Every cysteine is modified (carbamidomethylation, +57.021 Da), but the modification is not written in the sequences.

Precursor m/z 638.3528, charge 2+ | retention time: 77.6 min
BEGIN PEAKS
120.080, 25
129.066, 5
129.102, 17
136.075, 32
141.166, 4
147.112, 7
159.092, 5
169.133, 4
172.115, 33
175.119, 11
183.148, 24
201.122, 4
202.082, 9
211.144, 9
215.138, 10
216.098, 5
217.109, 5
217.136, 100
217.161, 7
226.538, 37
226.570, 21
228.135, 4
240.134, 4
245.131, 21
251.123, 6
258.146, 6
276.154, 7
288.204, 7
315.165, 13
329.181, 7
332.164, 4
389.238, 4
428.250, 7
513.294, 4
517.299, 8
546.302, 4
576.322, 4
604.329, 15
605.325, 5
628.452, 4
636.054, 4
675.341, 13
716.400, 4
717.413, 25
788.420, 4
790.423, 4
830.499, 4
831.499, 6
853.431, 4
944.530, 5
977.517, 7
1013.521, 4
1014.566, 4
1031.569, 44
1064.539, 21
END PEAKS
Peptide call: MISNILSQIEK [very strong]
Molecular formula: C55H98N14O18S
Precursor error: +0.5 ppm
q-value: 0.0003
Protein's organism: Fervidobacterium changbaicum
Peak assignments:
147.112 y_1
276.154 y_2
389.238 y_3
517.299 y_4
604.329 y_5
717.413 y_6
830.499 y_7
944.530 y_8
1031.569 y_9
245.131 b_2
332.164 b_3
129.102 y_1-H2O
258.146 y_2-H2O
217.136 a_2
315.165 internal ISN
329.181 internal LSQ
428.250 internal ISNI

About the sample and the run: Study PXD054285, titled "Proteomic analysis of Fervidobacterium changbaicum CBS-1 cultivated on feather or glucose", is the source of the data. The sample analysed here came from Fervidobacterium changbaicum. Experimental condition: strain: CBS-1; genome: CP026721. Protein cleavage by trypsin. Data were collected on Orbitrap Exploris 480.